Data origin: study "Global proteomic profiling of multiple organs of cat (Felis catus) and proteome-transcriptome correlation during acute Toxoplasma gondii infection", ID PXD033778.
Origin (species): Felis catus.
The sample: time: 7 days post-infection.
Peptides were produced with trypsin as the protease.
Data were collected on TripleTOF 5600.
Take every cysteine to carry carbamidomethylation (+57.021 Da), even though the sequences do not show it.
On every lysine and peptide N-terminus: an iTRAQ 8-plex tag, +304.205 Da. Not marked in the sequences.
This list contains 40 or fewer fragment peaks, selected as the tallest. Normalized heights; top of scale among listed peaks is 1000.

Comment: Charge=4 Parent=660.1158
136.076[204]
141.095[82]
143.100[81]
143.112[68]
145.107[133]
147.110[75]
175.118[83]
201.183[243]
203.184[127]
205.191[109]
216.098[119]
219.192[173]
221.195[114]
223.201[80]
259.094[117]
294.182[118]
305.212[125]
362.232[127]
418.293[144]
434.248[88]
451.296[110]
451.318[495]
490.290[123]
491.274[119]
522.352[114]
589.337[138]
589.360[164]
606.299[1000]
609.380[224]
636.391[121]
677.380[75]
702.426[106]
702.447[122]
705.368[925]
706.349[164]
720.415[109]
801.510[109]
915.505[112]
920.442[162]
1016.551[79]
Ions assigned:
451.318: y(1)
522.352: y(2)
609.380: y(3)
362.232: b(1)
491.274: b(2)
606.299: b(3)
705.368: b(4)
915.505: b(6)
1016.551: b(7)
720.415: y(4)-NH3
216.098: int(SQ)
305.212: tag ion
First choice: GEDVPLTEQTVSQVLQSAK, 99%
Modifications: only the fixed ones
Elemental formula: C100[13C]14H193N29[15N]2O39
Calculated mass: 2636.4482 Da
Error: -5.4 ppm
Matched intensity: 51%
Bond coverage: 9 of 18
From protein: Coatomer subunit zeta (COPZ1, A0ABI7ZVG9)
Protein's organism: Felis catus
Measured neutral mass: 2636.434 Da